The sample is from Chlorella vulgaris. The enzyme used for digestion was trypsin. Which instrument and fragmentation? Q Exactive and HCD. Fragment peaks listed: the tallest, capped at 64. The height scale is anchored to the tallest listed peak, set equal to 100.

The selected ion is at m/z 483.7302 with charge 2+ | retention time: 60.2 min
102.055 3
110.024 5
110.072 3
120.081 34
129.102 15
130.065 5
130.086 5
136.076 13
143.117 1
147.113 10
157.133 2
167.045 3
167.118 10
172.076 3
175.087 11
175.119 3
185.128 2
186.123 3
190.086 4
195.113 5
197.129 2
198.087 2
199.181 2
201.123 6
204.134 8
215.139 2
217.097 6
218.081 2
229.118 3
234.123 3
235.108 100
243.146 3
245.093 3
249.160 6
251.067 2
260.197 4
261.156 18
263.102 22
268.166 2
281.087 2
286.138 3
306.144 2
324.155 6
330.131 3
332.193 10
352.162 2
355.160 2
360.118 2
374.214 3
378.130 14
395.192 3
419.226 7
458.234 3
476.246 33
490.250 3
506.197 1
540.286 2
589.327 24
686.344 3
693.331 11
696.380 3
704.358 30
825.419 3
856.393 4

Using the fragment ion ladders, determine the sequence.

In neutral form, the 2+ precursor at m/z 483.7302 has a mass of 965.446 Da.

Start at 19.018 (water plus a proton) and follow the y series from the C-terminus:
y1 147.113: +128.095 = K
y2 204.134: +57.021 = G
y3 261.156: +57.022 = G
y4 332.193: +71.037 = A
y5 419.226: +87.033 = S
y6 476.246: +57.020 = G
y7 589.327: +113.081 = L/I
y8 704.358: +115.031 = D
From the end of the y ladder to the whole peptide (MH+): 262.10 = maybe D + F, or M + M; order not shown

b series (read from the N-terminus; start 1.007, a proton):
b2 263.102: +262.095 = maybe D + F, or M + M; order not shown
b3 378.130: +115.028 = D

What the steps support is [262.095 Da]DLGSAGGK; they leave the rest open. Leu and Ile weigh the same, so both are written L.

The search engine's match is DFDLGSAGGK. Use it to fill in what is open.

262.095: DF, 262.095 by calculation
Peptide mass: 965.445 Da (calculated).

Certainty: very high
Ions assigned:
- a2, 235.11
- Imm-F, 120.08
- y6, 476.25
- y8, 704.36
- y7, 589.33
- b2, 263.10
- y3, 261.16
- y1-18, 129.10
- b3, 378.13
- y4, 332.19
- y1, 147.11
- y2, 204.13
- y5, 419.23
- DL-28 internal, 201.12
- y1-17, 130.09
- y8-18, 686.34
- y2-18, 186.12
- y3-18, 243.15
- y6-18, 458.23
- b2-18, 245.09
- DLG internal, 286.14
- DL internal, 229.12
- b3-18, 360.12